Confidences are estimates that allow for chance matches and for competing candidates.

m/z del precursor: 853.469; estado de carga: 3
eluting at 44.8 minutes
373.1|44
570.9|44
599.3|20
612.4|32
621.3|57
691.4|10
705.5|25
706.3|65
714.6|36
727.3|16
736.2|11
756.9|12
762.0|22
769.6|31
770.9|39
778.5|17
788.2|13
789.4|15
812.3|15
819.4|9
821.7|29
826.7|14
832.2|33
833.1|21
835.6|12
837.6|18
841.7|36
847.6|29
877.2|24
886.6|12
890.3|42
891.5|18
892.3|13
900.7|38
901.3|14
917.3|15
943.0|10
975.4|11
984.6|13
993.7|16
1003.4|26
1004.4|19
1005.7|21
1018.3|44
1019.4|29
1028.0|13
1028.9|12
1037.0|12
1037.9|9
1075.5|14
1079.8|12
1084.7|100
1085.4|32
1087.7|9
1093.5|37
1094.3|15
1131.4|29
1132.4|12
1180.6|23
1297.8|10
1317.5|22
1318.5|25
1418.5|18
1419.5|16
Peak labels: {"y(3) +PTR": 373.1, "y(7)": 788.2, "y(8) +E": 917.3, "y(9) +T": 1018.3, "y(10) +I": 1131.4, "y(11) +W": 1317.5, "y(12) +T": 1418.5, "y(13) 2+ +H": 778.5, "y(18) 3+": 706.3, "b(5)": 727.3, "b(6) +Y": 890.3, "b(7) +L": 1003.4, "b(8) 2+ +H": 570.9, "b(9) 2+ +T": 621.3, "b(10) 2+ +W": 714.6, "b(11) 2+ +I": 770.9, "b(14) 2+ +TEN": 943.0, "b(15) 2+ +T": 993.7, "b(16) 2+ +S": 1037.0, "b(17) 2+ +I": 1093.5, "b(10)-H2O 2+": 705.5, "b(11)-H2O 2+": 762.0, "b(12)-H2O 2+": 812.3, "b(15)-H2O 2+": 984.6, "b(16)-H2O 2+": 1028.0, "b(17)-H2O 2+": 1084.7, "a(7)": 975.4, "prec-H2O 3+": 847.6, "b(6) isotope": 891.5, "b(7) isotope": 1004.4, "y(9) isotope": 1019.4, "y(10) isotope": 1132.4, "y(12) isotope": 1419.5}
Best match: [+229.1629]-VLGEVYLHTWITENTSIPTR - secure
Molecular formula: C114[13C]4H185N28[15N]O34; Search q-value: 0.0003; Protein match: General transcription factor 3C polypeptide 4 (GTF3C4, Q9UKN8); Residues: 691-710; Measured neutral mass: 2557.385 Da; Stretches of unproven order: V1-L2, G3-V5, P18-R20

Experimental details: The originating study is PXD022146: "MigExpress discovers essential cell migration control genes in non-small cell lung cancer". This one is from Homo sapiens. Urea lysis, in-solution tryptic digestion, SepPAK cleanup, TMT10plex labelling, trimodal mixed-mode fractionation into 32 fractions; DDA multi-notch MS3 on Orbitrap Fusion Lumos, 1 h gradient per fraction. Sample conditions: material: cultured cells (cell lysate); medium: RPMI with 10% FBS. The digestion used trypsin. Acquisition: CID on Orbitrap Fusion Lumos. Fragments were measured at unit resolution, so match them within 0.5 m/z.